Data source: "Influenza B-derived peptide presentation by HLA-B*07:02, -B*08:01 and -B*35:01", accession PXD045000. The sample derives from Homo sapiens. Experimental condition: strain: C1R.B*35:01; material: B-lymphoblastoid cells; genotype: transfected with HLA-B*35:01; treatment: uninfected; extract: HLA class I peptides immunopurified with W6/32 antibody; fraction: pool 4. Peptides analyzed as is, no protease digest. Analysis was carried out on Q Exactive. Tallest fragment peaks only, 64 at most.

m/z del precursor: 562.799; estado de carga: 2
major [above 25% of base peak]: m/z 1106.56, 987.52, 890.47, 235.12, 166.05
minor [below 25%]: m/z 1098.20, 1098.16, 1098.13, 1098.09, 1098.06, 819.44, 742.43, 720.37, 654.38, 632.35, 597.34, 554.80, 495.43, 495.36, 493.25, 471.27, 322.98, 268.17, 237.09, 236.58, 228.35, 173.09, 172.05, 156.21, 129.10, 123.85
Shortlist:
- HPAVNLKQAM(+15.99) (confidence 99%)
PTMs: oxidation on M10 | Monoisotopic mass: 1123.5808 Da | Intensity explained: 50% | Protein: WD repeat-containing protein 7 (WDR7, Q9Y4E6) | Taxon: Homo sapiens | Order taken from the database: N5-L6, K7-Q8
Fragment matches: 166.05 is y(1); 237.09 is y(2); 493.25 is y(4); 720.37 is y(6); 819.44 is y(7); 890.47 is y(8); 987.52 is y(9); 235.12 is b(2); 632.35 is b(6); 173.09 is y(2)-CH4SO; 742.43 is b(7)-H2O; 471.27 is b(9)-H2O²⁺; 268.17 is int PAV